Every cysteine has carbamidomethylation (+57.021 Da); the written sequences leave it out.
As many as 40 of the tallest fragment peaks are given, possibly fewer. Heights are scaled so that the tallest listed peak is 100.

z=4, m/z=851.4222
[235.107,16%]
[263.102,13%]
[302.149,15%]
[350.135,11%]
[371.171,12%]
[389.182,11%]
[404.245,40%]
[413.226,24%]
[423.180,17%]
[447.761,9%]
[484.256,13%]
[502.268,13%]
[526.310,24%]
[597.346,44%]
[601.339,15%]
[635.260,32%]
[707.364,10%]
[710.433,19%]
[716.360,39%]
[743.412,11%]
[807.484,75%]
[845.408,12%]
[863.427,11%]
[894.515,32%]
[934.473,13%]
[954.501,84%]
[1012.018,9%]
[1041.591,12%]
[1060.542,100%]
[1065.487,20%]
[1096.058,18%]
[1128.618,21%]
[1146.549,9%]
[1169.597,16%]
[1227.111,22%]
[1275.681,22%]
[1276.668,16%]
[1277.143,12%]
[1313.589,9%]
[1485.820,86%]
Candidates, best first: {"EGYPFGSLVDFAPDPMGHPIFSFSPLAIHTR": "very strong, 99%"}
Modified residues: none; Calculated monoisotopic mass: 3401.6543 Da; Precursor error: +1.6 ppm; Matched intensity: 85%; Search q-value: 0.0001
What each peak is:
y19++	1060.542
y13+	1485.820
y17++	954.501
y7+	807.484
y5+	597.346
y7++	404.245
int PDPMGH	635.260
y8+	894.515
y4+	526.310
y3+	413.226
y11+	1275.681
y22++	1227.111
y10+	1128.618
b10+	1065.487
y6+	710.433
y20++	1096.058
int PMGH	423.180
int FS	235.107
y21++	1169.597
int PFGSLV	601.339
int PFG	302.149
int DF	263.102
int PFGSL	502.268
y9+	1041.591
y13++	743.412
b3+	350.135
int PFGS	389.182
y19+++	707.364
y18++	1012.018
y8++	447.761

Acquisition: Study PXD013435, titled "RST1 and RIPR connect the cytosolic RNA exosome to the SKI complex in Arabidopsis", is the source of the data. Sample organism: Arabidopsis thaliana. Co-immunoprecipitation proteomics in Arabidopsis flower buds to identify partners of the cytosolic RNA exosome. GFP-tagged RST1, RIPR, RRP41, RRP45B/CER7 and RRP45A were used as baits, compared with control IPs (wild type or free GFP with anti-GFP antibodies, and anti-HA IPs). Flower buds lysed in Tris/NaCl/Triton buffer; anti-GFP (or anti-HA control) magnetic microbead IP on MACS columns; on-bead elution, trypsin digestion; nanoLC-MS/MS on EASY-nLC 1000 with Q Exactive Plus. Sample details: strain: Col-0; material: flower buds. Enzyme used for proteolysis: trypsin.